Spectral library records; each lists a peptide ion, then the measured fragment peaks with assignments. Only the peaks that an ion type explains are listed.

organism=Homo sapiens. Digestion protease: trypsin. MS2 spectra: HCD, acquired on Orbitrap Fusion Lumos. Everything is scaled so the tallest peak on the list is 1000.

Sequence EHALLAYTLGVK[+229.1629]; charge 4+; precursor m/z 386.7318
m/z 110.071: 35 [immonium H]
m/z 136.076: 311 [immonium Y]
m/z 187.144: 103 [internal-TL-CO]
m/z 207.113: 76 [internal-AY-CO]
m/z 209.103: 28 [internal-HA]
m/z 215.139: 34 [internal-TL]
m/z 230.170: 180 [intact tag]
m/z 235.108: 24 [internal-AY]
m/z 237.124: 32 [internal-YT-CO]
m/z 247.108: 65 [internal-YT-H2O]
m/z 249.098: 144 [b2-H2O]
m/z 265.119: 28 [internal-YT]
m/z 267.109: 224 [b2]
m/z 272.161: 22 [internal-TLG]
m/z 298.213: 12 [internal-ALL]
m/z 318.145: 40 [internal-AYT-H2O]
m/z 320.136: 152 [b3-H2O]
m/z 322.188: 20 [internal-HAL]
m/z 336.157: 23 [internal-AYT]
m/z 338.146: 383 [b3]
m/z 359.250: 25 [y1-NH3]
m/z 376.277: 1000 [y1]
m/z 423.236: 36 [a4]
m/z 433.220: 92 [b4-H2O]
m/z 435.273: 12 [internal-HALL]
m/z 451.231: 178 [b4]
m/z 475.345: 89 [y2]
m/z 532.366: 232 [y3]
m/z 536.319: 30 [a5]
m/z 546.304: 52 [b5-H2O]
m/z 564.314: 116 [b5]
m/z 607.358: 24 [a6]
m/z 617.342: 41 [b6-H2O]
m/z 635.351: 214 [b6]
m/z 645.449: 57 [y4]
m/z 746.497: 20 [y5]
m/z 798.414: 62 [b7]
m/z 881.452: 31 [b8-H2O]
m/z 899.464: 15 [b8]
Estimated probability: 99%

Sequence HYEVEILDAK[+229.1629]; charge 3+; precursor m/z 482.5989
m/z 110.071: 277 [immonium H]
m/z 136.076: 80 [immonium Y]
m/z 201.123: 49 [internal-EV-CO]
m/z 229.119: 102 [internal-EV]
m/z 230.170: 354 [intact tag]
m/z 265.118: 24 [internal-YE-CO]
m/z 273.134: 217 [a2]
m/z 293.113: 74 [internal-YE]
m/z 301.130: 430 [b2]
m/z 376.276: 647 [y1]
m/z 392.183: 33 [internal-YEV]
m/z 412.162: 243 [b3-H2O]
m/z 430.172: 222 [b3]
m/z 447.313: 749 [y2]
m/z 501.245: 73 [a4]
m/z 521.222: 33 [internal-YEVE]
m/z 529.240: 275 [b4]
m/z 544.328: 74 [y3-H2O]
m/z 562.339: 1000 [y3]
m/z 630.287: 90 [a5]
m/z 640.274: 35 [b5-H2O]
m/z 657.410: 35 [y4-H2O]
m/z 658.282: 714 [b5]
m/z 675.422: 164 [y4]
m/z 743.370: 93 [a6]
m/z 753.350: 27 [b6-H2O]
m/z 771.365: 221 [b6]
Estimated probability: 99%